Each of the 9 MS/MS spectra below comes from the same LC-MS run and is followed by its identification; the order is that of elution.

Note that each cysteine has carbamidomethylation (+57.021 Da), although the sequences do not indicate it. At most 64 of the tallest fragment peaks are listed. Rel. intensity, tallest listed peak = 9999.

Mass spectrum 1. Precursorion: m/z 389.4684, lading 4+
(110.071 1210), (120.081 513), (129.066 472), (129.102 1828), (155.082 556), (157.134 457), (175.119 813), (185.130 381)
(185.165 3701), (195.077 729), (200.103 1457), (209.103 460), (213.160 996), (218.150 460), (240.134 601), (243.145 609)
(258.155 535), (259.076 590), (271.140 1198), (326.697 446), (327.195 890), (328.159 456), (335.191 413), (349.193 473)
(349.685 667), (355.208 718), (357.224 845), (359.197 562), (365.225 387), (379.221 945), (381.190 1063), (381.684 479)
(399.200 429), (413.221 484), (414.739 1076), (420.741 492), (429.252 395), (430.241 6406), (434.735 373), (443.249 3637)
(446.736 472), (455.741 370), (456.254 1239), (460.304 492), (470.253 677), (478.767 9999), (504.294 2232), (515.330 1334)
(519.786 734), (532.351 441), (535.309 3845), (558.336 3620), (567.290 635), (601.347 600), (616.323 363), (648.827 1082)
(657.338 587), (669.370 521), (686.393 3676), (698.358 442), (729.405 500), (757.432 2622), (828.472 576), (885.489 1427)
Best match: KLSRPFQNQTHAK - 0.90
Observed mass: 1553.844 Da
Labelled peaks: {"110.071": "immonium H", "120.081": "immonium F", "129.102": "y1-H2O", "218.150": "y2", "349.685": "y6²⁺", "355.208": "y3", "365.225": "b6²⁺", "420.741": "b7-NH3²⁺", "429.252": "b7²⁺", "456.254": "y4", "470.253": "b12³⁺", "567.290": "y5-NH3", "648.827": "y11-NH3²⁺", "657.338": "y11²⁺", "698.358": "y6"}
Likely interfering peptide: VLAGAAQKPASR (3+), giving y1 175.119, b2 213.160, y4 430.241, y5 558.336, y6 686.393, y7 757.432, y8 828.472, y9 885.489

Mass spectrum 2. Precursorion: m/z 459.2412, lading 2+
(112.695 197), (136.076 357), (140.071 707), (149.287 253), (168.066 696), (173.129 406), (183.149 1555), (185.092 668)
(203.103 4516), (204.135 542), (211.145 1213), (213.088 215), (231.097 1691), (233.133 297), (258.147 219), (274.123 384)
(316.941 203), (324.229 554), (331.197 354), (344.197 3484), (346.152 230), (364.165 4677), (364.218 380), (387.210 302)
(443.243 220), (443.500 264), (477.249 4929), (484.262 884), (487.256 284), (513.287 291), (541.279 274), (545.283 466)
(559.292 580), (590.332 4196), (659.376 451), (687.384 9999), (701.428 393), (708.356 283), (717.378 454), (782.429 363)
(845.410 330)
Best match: TEPLICGK - 0.99
Protein match: G protein-regulated inducer of neurite outgrowth 1 (Gprin1, A0A8I6AJM0)
Observed mass: 916.468 Da
Labelled peaks: {"183.149": "int. PL-CO", "203.103": "a2", "204.135": "y2", "211.145": "int. PL", "213.088": "b2-H2O", "231.097": "b2", "274.123": "int. IC", "324.229": "int. PLI", "344.197": "y6²⁺", "346.152": "y3-H2O", "364.165": "y3", "477.249": "y4", "484.262": "int. PLIC", "541.279": "int. PLICG", "590.332": "y5", "687.384": "y6"}

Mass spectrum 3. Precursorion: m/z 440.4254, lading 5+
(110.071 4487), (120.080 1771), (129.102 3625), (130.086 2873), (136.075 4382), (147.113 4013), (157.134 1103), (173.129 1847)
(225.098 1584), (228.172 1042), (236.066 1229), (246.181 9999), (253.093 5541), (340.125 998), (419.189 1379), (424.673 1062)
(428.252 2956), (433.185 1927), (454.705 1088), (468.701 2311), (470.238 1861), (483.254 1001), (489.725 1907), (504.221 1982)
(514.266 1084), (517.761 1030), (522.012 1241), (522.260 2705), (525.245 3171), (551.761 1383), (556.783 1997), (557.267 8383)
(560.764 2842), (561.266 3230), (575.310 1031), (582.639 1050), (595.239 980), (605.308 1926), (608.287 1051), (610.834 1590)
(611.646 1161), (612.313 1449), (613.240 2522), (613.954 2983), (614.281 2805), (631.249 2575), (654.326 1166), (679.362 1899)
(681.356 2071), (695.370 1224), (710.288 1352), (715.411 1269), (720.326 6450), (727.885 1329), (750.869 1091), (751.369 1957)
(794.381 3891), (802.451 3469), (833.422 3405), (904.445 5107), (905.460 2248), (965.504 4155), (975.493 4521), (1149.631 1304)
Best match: IDHSGFSPHAAIYSTRPDVK - 0.99
Protein match: Gamma-adducin (Add3, Q62847)
Observed mass: 2197.091 Da
Labelled peaks: {"110.071": "immonium H", "120.080": "immonium F", "129.102": "y1-H2O", "130.086": "y1-NH3", "136.075": "immonium Y", "147.113": "y1", "228.172": "y2-H2O", "246.181": "y2", "340.125": "int. DHS", "470.238": "int. TRPD", "483.254": "y8²⁺", "489.725": "b9²⁺", "525.245": "b10²⁺", "551.761": "b11-H2O²⁺", "560.764": "b11²⁺", "561.266": "b11²⁺ iso1", "575.310": "y10²⁺", "582.639": "y16³⁺", "608.287": "b12-H2O²⁺", "610.834": "y11²⁺", "611.646": "y17³⁺", "679.362": "y12²⁺", "715.411": "y6", "727.885": "y13²⁺", "802.451": "y7", "965.504": "y8", "1149.631": "y10"}

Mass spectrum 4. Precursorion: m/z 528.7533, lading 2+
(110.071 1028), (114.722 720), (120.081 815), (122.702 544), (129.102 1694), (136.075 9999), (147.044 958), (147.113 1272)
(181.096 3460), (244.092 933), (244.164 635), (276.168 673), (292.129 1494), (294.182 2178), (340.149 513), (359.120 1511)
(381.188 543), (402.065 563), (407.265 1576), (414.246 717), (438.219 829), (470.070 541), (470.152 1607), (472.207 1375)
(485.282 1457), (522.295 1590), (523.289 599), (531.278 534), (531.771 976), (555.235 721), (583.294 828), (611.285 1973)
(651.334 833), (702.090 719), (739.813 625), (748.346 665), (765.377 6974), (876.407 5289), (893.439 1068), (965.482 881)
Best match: YQNEDLFK - 0.99
Protein match: FAST kinase domain-containing protein 2, mitochondrial (Fastkd2, Q5M7V7)
Observed mass: 1055.492 Da
Labelled peaks: {"120.081": "immonium F", "129.102": "y1-H2O", "136.075": "immonium Y", "147.113": "y1", "244.092": "int. NE", "292.129": "b2", "294.182": "y2", "359.120": "int. NED", "407.265": "y3", "438.219": "y7-H2O²⁺", "472.207": "int. NEDL", "522.295": "y4", "651.334": "y5", "748.346": "y6-NH3", "765.377": "y6", "876.407": "y7-NH3", "893.439": "y7"}

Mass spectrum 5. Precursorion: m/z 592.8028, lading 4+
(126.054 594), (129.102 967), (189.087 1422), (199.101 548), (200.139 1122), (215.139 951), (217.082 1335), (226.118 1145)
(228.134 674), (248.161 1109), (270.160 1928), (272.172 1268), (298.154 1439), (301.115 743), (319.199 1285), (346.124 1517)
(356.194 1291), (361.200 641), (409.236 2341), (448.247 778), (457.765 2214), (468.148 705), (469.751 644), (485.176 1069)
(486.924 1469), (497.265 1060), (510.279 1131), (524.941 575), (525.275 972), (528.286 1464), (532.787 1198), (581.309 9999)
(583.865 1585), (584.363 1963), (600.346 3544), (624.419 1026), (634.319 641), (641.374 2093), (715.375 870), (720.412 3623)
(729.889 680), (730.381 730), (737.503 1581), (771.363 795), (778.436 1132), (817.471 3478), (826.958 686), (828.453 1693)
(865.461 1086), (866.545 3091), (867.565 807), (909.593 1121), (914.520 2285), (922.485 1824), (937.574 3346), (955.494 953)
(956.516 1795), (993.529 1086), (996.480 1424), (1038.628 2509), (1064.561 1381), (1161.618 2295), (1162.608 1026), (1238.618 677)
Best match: SEEIEEENRIPQPPPITHPR - 0.90
Protein match: RILP-like protein 1 (Rilpl1, D3ZUQ0)
Observed mass: 2367.182 Da
Labelled peaks: {"189.087": "a2", "217.082": "b2", "272.172": "y2", "346.124": "b3", "409.236": "y3", "457.765": "y8²⁺", "510.279": "y4", "720.412": "y6", "817.471": "y7", "914.520": "y8", "955.494": "y16²⁺"}

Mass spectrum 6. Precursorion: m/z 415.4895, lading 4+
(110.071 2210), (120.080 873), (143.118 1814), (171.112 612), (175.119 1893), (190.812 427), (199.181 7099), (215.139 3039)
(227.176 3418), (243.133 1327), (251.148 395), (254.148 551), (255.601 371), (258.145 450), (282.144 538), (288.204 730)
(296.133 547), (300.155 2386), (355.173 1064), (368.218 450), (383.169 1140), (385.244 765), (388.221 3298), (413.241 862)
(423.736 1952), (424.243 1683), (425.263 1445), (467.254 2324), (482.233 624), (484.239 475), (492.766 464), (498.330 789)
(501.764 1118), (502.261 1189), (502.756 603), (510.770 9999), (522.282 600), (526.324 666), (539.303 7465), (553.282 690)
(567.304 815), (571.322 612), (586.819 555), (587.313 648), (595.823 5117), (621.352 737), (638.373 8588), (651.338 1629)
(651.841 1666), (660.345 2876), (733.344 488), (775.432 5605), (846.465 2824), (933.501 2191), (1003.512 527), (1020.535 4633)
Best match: LLLEGISSAHVNHLR - 0.99
Protein match: Endophilin-B2 (Sh3glb2, Q5PPJ9)
Observed mass: 1657.929 Da
Labelled peaks: {"110.071": "immonium H", "143.118": "int. GI-CO", "171.112": "int. GI", "175.119": "y1", "199.181": "a2", "215.139": "int. LE-CO", "227.176": "b2", "243.133": "int. LE", "258.145": "int. GIS", "282.144": "int. LEG-H2O", "288.204": "y2", "296.133": "int. SAH", "300.155": "int. LEG", "383.169": "int. SSAH", "388.221": "y6²⁺", "413.241": "int. LLEG", "423.736": "y7²⁺", "425.263": "y3", "467.254": "y8²⁺", "498.330": "a5", "501.764": "y9-H2O²⁺", "502.261": "y9-NH3²⁺", "510.770": "y9²⁺", "522.282": "y4-NH3", "526.324": "b5", "539.303": "y4", "586.819": "y11-H2O²⁺", "587.313": "y11-NH3²⁺", "595.823": "y11²⁺", "621.352": "y5-NH3", "638.373": "y5", "651.338": "y12-H2O²⁺", "651.841": "y12-H2O²⁺ iso1", "660.345": "y12²⁺", "775.432": "y6", "846.465": "y7", "933.501": "y8", "1003.512": "y9-NH3", "1020.535": "y9"}

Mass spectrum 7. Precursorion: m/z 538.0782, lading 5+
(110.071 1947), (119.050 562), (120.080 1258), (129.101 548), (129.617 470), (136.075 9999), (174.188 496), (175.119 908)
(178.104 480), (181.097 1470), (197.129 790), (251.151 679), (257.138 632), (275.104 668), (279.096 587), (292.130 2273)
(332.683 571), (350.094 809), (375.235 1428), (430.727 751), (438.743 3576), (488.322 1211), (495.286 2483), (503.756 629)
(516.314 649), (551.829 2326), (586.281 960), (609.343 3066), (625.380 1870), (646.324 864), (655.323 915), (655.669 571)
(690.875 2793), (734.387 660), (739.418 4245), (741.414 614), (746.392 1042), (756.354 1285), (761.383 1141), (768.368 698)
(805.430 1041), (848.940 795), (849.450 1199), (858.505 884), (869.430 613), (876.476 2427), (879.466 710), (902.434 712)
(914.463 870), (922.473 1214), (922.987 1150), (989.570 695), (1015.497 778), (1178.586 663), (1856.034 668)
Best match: YQLGMLHFSTQYDLLHNHLTVR - 0.99
Protein match: Synaptotagmin-17 (Syt17, Q62807)
Observed mass: 2685.355 Da
Labelled peaks: {"110.071": "immonium H", "120.080": "immonium F", "136.075": "immonium Y", "175.119": "y1", "251.151": "int. LH", "275.104": "b2-NH3", "279.096": "int. YD", "292.130": "b2", "375.235": "y3", "438.743": "y7²⁺", "488.322": "y4", "495.286": "y8²⁺", "551.829": "y9²⁺", "609.343": "y10²⁺", "625.380": "y5", "690.875": "y11²⁺", "739.418": "y6", "746.392": "y12-NH3²⁺", "761.383": "y19³⁺", "805.430": "y13²⁺", "848.940": "y14²⁺", "876.476": "y7", "922.473": "y15²⁺", "989.570": "y8", "1178.586": "b10"}

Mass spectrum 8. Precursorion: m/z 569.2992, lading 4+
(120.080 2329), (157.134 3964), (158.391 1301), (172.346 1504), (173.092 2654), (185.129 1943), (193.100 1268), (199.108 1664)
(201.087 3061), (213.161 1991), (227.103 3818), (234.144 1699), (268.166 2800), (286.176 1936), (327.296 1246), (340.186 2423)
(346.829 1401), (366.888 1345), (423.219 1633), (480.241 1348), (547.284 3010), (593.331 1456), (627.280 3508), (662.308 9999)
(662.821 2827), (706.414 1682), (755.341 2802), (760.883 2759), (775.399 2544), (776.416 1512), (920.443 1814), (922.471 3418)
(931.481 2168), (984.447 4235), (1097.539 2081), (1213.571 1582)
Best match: AELVLLDHGLYQFLDEKDR - 0.90
Protein match: AarF domain containing kinase 5 (Adck5, G3V9I7)
Observed mass: 2273.168 Da
Labelled peaks: {"120.080": "immonium F", "173.092": "a2", "201.087": "b2", "286.176": "a3", "547.284": "y4", "662.308": "y5", "760.883": "y12²⁺", "775.399": "y6", "922.471": "y7", "931.481": "y15²⁺", "1213.571": "y9"}
Likely interfering peptide: ALTVPELTQQMFDSK (3+), giving b2 185.129, y2 234.144, y5 627.280, y6 755.341, y8 984.447, y9 1097.539

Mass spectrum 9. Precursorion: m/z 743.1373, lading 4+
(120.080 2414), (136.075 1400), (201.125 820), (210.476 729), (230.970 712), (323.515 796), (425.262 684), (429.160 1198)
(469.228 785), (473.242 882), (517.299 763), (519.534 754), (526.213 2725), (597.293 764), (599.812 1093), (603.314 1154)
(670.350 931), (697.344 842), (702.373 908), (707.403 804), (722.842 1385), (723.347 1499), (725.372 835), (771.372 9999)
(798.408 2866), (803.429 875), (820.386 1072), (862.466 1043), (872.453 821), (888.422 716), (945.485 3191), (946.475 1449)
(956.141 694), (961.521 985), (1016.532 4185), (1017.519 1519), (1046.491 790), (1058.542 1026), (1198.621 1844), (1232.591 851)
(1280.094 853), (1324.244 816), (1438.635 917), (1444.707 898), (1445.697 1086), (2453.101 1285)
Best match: LRDADVQFLASVLPPDTDPAFFEHLR - 0.90
Observed mass: 2968.520 Da
Labelled peaks: {"120.080": "immonium F", "425.262": "y3", "429.160": "int. PDTD", "473.242": "b8²⁺", "526.213": "int. PPDTD", "599.812": "b11-H2O²⁺", "670.350": "b6", "722.842": "y12²⁺", "723.347": "y12²⁺ iso1", "771.372": "y13²⁺", "798.408": "b7", "803.429": "b15-NH3²⁺", "945.485": "b8", "1016.532": "y8", "1017.519": "b19-NH3²⁺", "1198.621": "b11-H2O", "1232.591": "y10"}

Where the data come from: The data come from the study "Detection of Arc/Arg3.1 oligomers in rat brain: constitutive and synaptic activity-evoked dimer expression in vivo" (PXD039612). The sample originates from Rattus norvegicus. Protease used: trypsin. MS instrument: Orbitrap Exploris 480 | fragmentation: HCD.